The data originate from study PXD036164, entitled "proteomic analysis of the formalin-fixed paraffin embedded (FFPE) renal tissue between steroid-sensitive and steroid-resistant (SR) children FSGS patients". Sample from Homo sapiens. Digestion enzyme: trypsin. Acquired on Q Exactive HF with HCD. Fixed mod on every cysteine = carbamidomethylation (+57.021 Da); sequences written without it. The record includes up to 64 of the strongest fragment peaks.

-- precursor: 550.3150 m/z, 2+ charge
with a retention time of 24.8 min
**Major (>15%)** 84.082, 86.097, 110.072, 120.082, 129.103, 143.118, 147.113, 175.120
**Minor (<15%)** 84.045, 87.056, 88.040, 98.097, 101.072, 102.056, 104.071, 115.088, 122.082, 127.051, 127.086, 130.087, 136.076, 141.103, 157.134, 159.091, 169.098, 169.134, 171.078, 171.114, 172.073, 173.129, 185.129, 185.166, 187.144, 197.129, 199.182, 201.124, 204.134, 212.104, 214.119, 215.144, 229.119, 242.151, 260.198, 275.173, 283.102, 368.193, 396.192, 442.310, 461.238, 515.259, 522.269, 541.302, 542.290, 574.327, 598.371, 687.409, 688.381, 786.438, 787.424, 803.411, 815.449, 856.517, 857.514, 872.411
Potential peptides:
1. GNAGLLLGEAGK, 0.99
Monoisotopic mass: 1098.6033 Da | Mass error: +11.0 ppm | Bonds covered: 8 of 11 | Protein's organism: Homo sapiens | Neutral mass: 1098.615 Da | Termini: one end was not made by the enzyme
Peak labels: 147.113 -> y1; 204.134 -> y2; 275.173 -> y3; 461.238 -> y5; 574.327 -> y6; 687.409 -> y7; 857.514 -> y9; 172.073 -> b2; 129.103 -> y1-H2O; 130.087 -> y1-NH3; 283.102 -> b4-NH3; 396.192 -> b5-NH3; 541.302 -> parent-H2O 2+; 242.151 -> internal-AGL; 84.045 -> Imm-E-H2O; 84.082 -> Imm-K-NH3; 86.097 -> Imm-L/I; 87.056 -> Imm-N; 102.056 -> Imm-E